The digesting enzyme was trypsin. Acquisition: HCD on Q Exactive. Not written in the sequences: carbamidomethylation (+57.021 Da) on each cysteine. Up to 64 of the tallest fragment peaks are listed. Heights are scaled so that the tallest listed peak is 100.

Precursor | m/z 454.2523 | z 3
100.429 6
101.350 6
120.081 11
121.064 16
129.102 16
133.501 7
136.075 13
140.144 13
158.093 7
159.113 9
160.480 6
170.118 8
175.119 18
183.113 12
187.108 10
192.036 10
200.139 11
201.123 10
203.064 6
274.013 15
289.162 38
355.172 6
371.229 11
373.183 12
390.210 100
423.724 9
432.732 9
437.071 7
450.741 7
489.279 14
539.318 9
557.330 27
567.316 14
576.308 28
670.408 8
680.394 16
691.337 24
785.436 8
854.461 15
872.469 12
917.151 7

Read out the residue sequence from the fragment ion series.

With a charge of 3+, the precursor at m/z 454.2523 amounts to 1359.735 Da as a neutral molecule.

For the y series, read from the C-terminus and start from water plus a proton (19.018):
y1 175.119: +156.101 = R
y? 289.162: +114.043 = possibly N, or G + G
y? 390.210: +101.048 = T
y? 489.279: +99.069 = V
y? 576.308: +87.029 = S
y? 691.337: +115.029 = D
From the last y ion to the intact peptide (MH+): 669.41 = an unread stretch

Beginning at a proton (1.007), read the b ions from the N-terminus:
b? 371.229: +370.222 = an unread stretch
b? 557.330: +186.101 = a gap that may be S + V (this step gives no order)
b? 670.408: +113.078 = L/I
b? 785.436: +115.028 = D
b? 872.469: +87.033 = S

Putting the steps together: <gap 370.222><gap 186.101>LDSVT<gap 114.043>R. This is not a full sequence. L is written for L/I.

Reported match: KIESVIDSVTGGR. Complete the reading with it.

The gap of 370.222 is KIE, calculated 370.222.
The gap of 186.101 is SV, calculated 186.100.
The gap of 114.043 is GG, calculated 114.043.
Total: 1359.736 Da calculated, 1359.735 Da from the precursor.

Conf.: 0.99
Peaks accounted for: 158.093 (y1-NH3) | 159.113 (int. SV-CO) | 175.119 (y1) | 183.113 (int. VT-H2O) | 187.108 (int. SV) | 201.123 (int. VT) | 289.162 (y3) | 371.229 (b3) | 373.183 (y4-NH3) | 390.210 (y4) | 489.279 (y5) | 539.318 (b5-H2O) | 557.330 (b5) | 576.308 (y6) | 670.408 (b6) | 691.337 (y7) | 785.436 (b7) | 854.461 (b8-H2O) | 872.469 (b8)